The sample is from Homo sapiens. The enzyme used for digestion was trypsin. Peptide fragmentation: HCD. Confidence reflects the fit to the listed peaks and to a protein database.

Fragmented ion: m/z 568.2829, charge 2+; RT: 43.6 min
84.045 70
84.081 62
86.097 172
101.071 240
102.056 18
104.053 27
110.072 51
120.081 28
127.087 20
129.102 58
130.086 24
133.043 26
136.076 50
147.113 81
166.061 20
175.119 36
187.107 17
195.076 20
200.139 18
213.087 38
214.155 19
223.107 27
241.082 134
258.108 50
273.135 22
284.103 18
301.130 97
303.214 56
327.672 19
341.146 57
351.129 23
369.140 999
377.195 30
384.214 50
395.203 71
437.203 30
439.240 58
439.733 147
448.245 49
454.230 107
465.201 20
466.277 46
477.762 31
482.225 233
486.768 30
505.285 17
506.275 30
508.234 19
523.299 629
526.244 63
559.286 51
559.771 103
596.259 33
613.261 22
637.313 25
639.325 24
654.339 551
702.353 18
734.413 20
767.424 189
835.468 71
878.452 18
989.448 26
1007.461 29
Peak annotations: 147.113 = y1 +K, 303.214 = y2 +R, 466.277 = y3 +Y, 523.299 = y4 +G, 654.339 = y5 +M, 327.672 = y5++, 767.424 = y6 +L, 384.214 = y6++, 448.245 = y7++ +Q, 241.082 = b2 +(pyro)-QE, 369.140 = b3 +Q, 482.225 = b4 +L, 613.261 = b5 +M, 989.448 = b8 +GYR, 129.102 = y1-H2O, 130.086 = y1-NH3, 505.285 = y4-H2O, 506.275 = y4-NH3, 637.313 = y5-NH3, 878.452 = y7-NH3, 439.733 = y7-NH3++, 351.129 = b3-H2O, 465.201 = b4-NH3, 84.045 = a1, 213.087 = a2, 341.146 = a3, 454.230 = a4, 559.771 = parent-NH3++, 258.108 = internal-EQ, 377.195 = internal-GYR, 508.234 = internal-MGYR, 84.081 = imm(K-NH3), 86.097 = imm(L/I), 101.071 = imm(Q), 102.056 = imm(E), 104.053 = imm(M), 136.076 = imm(Y)
Possible peptides:
  (pyro)-QEQLMGYRK (0.99)
Mods: cyclisation to pyroglutamate on the N-terminus
Elemental formula: C49H78N14O15S
Calculated mass: 1134.5492 Da
Error: +1.8 ppm
Intensity explained: 83%
Backbone bonds with an ion: 7 of 8
From protein: E3 SUMO-protein ligase CBX4 (CBX4, O00257)
Protein positions: 63-71
Neutral mass: 1134.551 Da
Order not shown by the fragments: Q1-E2